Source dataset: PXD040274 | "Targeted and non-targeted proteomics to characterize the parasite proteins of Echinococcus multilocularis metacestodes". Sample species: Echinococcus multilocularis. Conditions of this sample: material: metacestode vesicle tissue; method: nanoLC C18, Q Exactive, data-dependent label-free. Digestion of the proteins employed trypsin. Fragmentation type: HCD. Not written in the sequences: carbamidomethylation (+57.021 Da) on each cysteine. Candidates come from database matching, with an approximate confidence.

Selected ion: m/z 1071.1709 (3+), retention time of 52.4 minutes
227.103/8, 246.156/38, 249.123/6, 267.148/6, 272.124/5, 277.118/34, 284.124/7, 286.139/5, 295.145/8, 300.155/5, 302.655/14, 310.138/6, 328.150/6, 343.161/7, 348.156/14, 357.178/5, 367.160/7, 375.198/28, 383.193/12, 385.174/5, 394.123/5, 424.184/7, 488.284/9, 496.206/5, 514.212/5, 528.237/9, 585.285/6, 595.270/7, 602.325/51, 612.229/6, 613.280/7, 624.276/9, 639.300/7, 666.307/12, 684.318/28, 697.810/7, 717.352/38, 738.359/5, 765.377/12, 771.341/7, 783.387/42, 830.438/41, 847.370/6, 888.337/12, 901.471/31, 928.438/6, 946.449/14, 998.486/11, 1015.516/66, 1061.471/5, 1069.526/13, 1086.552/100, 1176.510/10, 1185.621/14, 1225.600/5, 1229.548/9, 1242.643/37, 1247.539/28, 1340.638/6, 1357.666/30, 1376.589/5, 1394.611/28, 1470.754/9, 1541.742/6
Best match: VGPETEAVYDDAFFEALDGVANALDNIEAR
Confidence: secure, 99%
Could also be: none
Modifications: none; Chemical formula: C141H211N35O51; Monoisotopic mass: 3210.4993 Da; Mass error: -2.6 ppm; Bond coverage: 22 of 29; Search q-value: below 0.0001; From protein: E1 ubiquitin-activating enzyme (EmuJ_000711500, A0A068Y8K3); Organism: Echinococcus multilocularis; Neutral mass: 3210.491 Da; Residues the ladder does not order: V1-E4, T5-E6, F14-A16, A29-R30
Identified fragments: 227.10 internal PE, 246.16 y2, 249.12 internal FE-CO, 267.15 internal FF-CO, 272.12 internal DGV, 277.12 internal FE, 284.12 internal GPE, 286.14 internal LDG, 295.15 internal FF, 300.16 internal EAV, 310.14 internal PET-H2O, 328.15 internal PET, 343.16 internal LDN, 348.16 internal FEA, 357.18 internal NIE, 375.20 y3, 383.19 b4, 385.17 internal GPET, 394.12 internal YDD, 424.18 internal FFE, 488.28 y4, 585.29 a6, 595.27 b6-H2O, 602.33 y5, 613.28 b6, 666.31 b7-H2O, 684.32 b7, 717.35 y6, 765.38 b8-H2O, 783.39 b8, 830.44 y7, 901.47 y8, 928.44 b9-H2O, 946.45 b9, 998.49 y9-NH3, 1015.52 y9, 1061.47 b10, 1069.53 y10-NH3, 1086.55 y10, 1176.51 b11, 1185.62 y11, 1242.64 y12, 1247.54 b12, 1340.64 y13-NH3, 1357.67 y13, 1376.59 b13-H2O, 1394.61 b13, 1470.75 y14